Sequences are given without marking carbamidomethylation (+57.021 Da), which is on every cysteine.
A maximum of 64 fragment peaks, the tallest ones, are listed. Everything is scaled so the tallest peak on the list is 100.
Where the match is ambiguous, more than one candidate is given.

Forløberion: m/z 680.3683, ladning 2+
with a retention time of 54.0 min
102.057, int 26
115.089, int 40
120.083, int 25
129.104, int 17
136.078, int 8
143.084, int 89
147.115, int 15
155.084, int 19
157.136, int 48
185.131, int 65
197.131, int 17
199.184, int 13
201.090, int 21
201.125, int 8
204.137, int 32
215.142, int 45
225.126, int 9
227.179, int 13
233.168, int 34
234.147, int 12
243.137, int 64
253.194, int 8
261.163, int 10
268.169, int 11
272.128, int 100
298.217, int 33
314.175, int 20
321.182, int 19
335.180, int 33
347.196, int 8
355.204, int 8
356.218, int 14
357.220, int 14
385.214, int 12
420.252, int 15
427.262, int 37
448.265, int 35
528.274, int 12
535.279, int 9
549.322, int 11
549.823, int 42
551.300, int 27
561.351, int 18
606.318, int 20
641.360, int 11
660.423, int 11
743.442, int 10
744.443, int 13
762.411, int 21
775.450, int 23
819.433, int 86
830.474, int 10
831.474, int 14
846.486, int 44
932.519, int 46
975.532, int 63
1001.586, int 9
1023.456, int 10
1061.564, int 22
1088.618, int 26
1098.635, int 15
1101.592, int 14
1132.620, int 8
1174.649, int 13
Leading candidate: AAEIEADVILMGK - highly likely, 90%
Modifications: none; Elemental formula: C59H102N14O20S; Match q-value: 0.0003; Source protein: Uridylate kinase (pyrH, A0A1D2LKR8); Residues: 150-162; Taxon: Brochothrix thermosphacta; Neutral mass: 1358.722 Da; Residues whose order the peaks leave open: none
Interpreted peaks: 272.13 -> b_3, 143.08 -> b_2, 975.53 -> y_9, 846.49 -> y_8, 115.09 -> a_2, 448.27 -> y_4, 335.18 -> y_3, 204.14 -> y_2, 1088.62 -> y_10, 102.06 -> immonium E, 775.45 -> y_7, 314.18 -> int AEI, 561.35 -> y_5, 129.10 -> y_1-H2O, 147.12 -> y_1, 357.22 -> a_4, 385.21 -> b_4, 660.42 -> y_6
Likely co-fragmented peptide: AILELGGVADVSSK/2 at m/z 679.89, with 185.13 -> b_2, 234.15 -> y_2, 298.22 -> b_3, 321.18 -> y_3, 420.25 -> y_4, 427.26 -> b_4, 535.28 -> y_5, 606.32 -> y_6, 762.41 -> y_8, 819.43 -> y_9, 932.52 -> y_10, 1061.56 -> y_11, 1174.65 -> y_12

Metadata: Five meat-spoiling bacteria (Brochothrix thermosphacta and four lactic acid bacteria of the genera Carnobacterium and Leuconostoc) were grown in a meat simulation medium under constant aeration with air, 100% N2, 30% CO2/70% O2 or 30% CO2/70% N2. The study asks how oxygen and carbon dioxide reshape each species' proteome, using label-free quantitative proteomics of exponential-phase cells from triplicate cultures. Recorded for this sample: material: bacterial cells; medium: meat simulation medium; time: exponential growth phase. Protease used: trypsin. Instrument used: Q Exactive HF-X. Fragmentation used: HCD.